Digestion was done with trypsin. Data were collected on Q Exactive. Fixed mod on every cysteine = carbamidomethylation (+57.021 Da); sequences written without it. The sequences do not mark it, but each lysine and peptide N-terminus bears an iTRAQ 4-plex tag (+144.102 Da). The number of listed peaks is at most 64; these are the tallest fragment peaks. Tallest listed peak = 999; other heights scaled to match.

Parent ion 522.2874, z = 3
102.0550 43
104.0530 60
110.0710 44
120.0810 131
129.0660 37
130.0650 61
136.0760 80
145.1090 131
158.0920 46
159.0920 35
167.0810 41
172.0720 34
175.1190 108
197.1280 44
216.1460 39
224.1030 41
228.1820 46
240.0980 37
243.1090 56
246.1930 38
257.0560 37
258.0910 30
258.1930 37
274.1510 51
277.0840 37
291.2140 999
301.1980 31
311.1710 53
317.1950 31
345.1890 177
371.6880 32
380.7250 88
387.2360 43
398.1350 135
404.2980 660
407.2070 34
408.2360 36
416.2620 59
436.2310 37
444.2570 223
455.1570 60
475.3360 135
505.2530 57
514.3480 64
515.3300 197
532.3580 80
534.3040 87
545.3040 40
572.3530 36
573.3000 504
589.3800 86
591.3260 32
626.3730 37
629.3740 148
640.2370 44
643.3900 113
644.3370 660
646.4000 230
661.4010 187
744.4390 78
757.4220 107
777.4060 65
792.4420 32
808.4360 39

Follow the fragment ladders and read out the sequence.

Precursor record: m/z 522.2874 | charge 3+ | neutral mass 1563.840 Da.

Here is the y series, read from the C-terminus and starting from water plus a proton (19.018):
y1 291.2140: +272.1962 = K(+144.10)
y2 404.2980: +113.0840 = L/I
y3 532.3580: +128.0600 = Q
y4 661.4010: +129.0430 = E
y5 808.4360: +147.0350 = M(+15.99)
Difference between MH+ and the last y ion: 756.41 = a stretch that the mass alone does not identify

With a proton (1.007) as the starting point, the b ladder from the N-terminus reads:
b1 216.1460: +215.1387 = A with the terminal +144.10
b2 345.1890: +129.0430 = E
b3 444.2570: +99.0680 = V
b4 573.3000: +129.0430 = E
b5 644.3370: +71.0370 = A
b6 757.4220: +113.0850 = L/I

The matching peptide is AEVEAIM(ox)EQLK; 1563.842 Da is its calculated mass. Note that the steps do not separate L from I.

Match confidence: near certain
Ions assigned: 102.06 E immonium, 104.05 M immonium, 145.11 cleaved tag, 216.15 b1, 277.08 M(ox)E internal, 291.21 y1, 317.20 a2, 345.19 b2, 404.30 y2, 416.26 a3, 444.26 b3, 514.35 y3-H2O, 515.33 y3-NH3, 532.36 y3, 545.30 a4, 573.30 b4, 643.39 y4-H2O, 644.34 b5, 661.40 y4, 744.44 y5-CH4SO, 757.42 b6, 808.44 y5